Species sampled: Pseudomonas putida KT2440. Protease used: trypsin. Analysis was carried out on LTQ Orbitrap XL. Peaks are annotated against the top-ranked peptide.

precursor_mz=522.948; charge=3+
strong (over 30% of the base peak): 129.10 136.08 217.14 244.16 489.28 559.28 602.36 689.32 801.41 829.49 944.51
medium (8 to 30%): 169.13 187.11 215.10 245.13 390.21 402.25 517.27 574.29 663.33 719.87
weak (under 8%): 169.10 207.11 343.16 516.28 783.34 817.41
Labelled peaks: 136.08 -> immonium Y | 343.16 -> internal GDAV | 402.25 -> y(4) | 516.28 -> y(10)++ | 517.27 -> y(5) | 574.29 -> y(6) | 663.33 -> y(12)++ | 689.32 -> y(7) | 719.87 -> y(13)++ | 817.41 -> y(8)
Candidate sequences:
  KLYMTLKDGDAVGR, firm, 99%
Elemental formula: C68H115N19O21S
Monoisotopic mass: 1565.8236 Da
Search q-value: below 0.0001
Protein match: Glycosyl transferase (PP_1786, Q88LZ0)
Neutral mass: 1565.822 Da